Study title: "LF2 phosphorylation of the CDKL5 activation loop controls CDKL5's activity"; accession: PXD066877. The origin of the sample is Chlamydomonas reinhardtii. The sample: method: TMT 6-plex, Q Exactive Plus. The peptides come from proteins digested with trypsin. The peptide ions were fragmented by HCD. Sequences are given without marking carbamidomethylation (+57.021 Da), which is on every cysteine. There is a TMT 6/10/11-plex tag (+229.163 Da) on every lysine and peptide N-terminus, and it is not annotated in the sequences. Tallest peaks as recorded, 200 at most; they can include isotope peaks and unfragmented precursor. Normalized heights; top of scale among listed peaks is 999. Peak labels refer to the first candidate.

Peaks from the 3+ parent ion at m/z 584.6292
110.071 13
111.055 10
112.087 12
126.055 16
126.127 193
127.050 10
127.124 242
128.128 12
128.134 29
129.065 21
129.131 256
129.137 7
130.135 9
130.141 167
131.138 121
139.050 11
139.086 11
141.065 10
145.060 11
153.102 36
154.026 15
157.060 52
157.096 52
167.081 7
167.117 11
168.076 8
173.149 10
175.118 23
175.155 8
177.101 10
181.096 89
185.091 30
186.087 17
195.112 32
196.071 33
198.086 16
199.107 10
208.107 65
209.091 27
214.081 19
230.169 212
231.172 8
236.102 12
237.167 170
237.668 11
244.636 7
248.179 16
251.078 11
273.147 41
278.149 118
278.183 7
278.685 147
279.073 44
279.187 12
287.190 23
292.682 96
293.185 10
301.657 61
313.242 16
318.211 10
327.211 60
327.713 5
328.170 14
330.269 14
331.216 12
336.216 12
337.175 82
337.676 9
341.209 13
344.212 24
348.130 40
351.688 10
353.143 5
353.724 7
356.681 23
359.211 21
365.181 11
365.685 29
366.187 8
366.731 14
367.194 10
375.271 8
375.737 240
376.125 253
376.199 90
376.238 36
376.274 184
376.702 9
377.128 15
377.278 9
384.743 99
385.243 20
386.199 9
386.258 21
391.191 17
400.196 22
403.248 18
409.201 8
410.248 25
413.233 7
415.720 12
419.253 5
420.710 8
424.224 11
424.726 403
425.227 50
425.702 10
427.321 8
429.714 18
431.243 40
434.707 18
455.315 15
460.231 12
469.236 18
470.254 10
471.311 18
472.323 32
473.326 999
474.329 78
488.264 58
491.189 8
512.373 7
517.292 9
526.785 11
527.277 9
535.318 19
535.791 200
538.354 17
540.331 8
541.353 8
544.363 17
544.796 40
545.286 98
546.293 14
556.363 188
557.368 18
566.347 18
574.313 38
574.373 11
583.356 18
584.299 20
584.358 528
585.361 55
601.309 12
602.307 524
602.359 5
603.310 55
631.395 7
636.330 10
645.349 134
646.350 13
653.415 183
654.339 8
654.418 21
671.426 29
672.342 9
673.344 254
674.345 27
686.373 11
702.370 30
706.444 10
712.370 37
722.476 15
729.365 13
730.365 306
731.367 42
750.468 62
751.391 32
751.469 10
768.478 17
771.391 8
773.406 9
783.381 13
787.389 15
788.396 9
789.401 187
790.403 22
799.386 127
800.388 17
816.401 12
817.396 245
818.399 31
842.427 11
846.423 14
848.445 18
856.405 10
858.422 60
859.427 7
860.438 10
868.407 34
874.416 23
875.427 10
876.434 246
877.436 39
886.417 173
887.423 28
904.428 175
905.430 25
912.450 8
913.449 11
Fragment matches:
126.127,reporter ion
127.050,internal GS-H2O
127.124,reporter ion
128.128,reporter ion
128.134,reporter ion
129.065,internal GA
129.131,reporter ion
129.137,reporter ion
130.135,reporter ion
130.141,reporter ion
131.138,reporter ion
145.060,internal GS
157.096,internal SP-CO
167.081,internal SP-H2O
167.117,internal PP-CO
185.091,internal SP
186.087,internal GGA
195.112,internal PP
230.169,tag ion
231.172,tag ion isotope
237.167,y2²⁺
237.668,y2²⁺ isotope
251.078,internal PT[Phospho]-CO
278.685,y3-H3PO4²⁺
279.073,internal PT[Phospho]
279.187,y3-H3PO4²⁺ isotope
287.190,b1
327.211,y4-H3PO4²⁺
327.713,y4-H3PO4²⁺ isotope
344.212,b2
367.194,y4-H2O²⁺
375.737,y5-H3PO4²⁺
376.125,internal PPT[Phospho]
376.199,y4²⁺
376.238,y5-H3PO4²⁺ isotope
376.274,y1
376.702,y4²⁺ isotope
377.278,y1 isotope
403.248,a3
413.233,b3-H2O
415.720,y5-H2O²⁺
419.253,y6-H3PO4²⁺
424.726,y5²⁺
425.227,y5²⁺ isotope
431.243,b3
455.315,y2-H2O
470.254,b4-H2O
473.326,y2
474.329,y2 isotope
488.264,b4
517.292,a5
527.277,b5-H2O
545.286,b5
546.293,b5 isotope
556.363,y3-H3PO4
557.368,y3-H3PO4 isotope
574.313,a6
602.307,b6
603.310,b6 isotope
636.330,y3-H2O
645.349,a7
646.350,a7 isotope
653.415,y4-H3PO4
654.339,y3
654.418,y4-H3PO4 isotope
673.344,b7
674.345,b7 isotope
702.370,a8
730.365,b8
731.367,b8 isotope
750.468,y5-H3PO4
751.391,y4
751.469,y5-H3PO4 isotope
789.401,a9
790.403,a9 isotope
799.386,b9-H2O
800.388,b9-H2O isotope
817.396,b9
818.399,b9 isotope
848.445,y5
876.434,prec²⁺
886.417,b10-H2O
887.423,b10-H2O isotope
904.428,b10
905.430,b10 isotope
Sequences that fit:
#1 GGSGGGAGSSPPT[Phospho]PK | 99%
Monoisotopic mass: 1750.8657 Da
Precursor error: +0.1 ppm
Cleavages seen: 14 of 14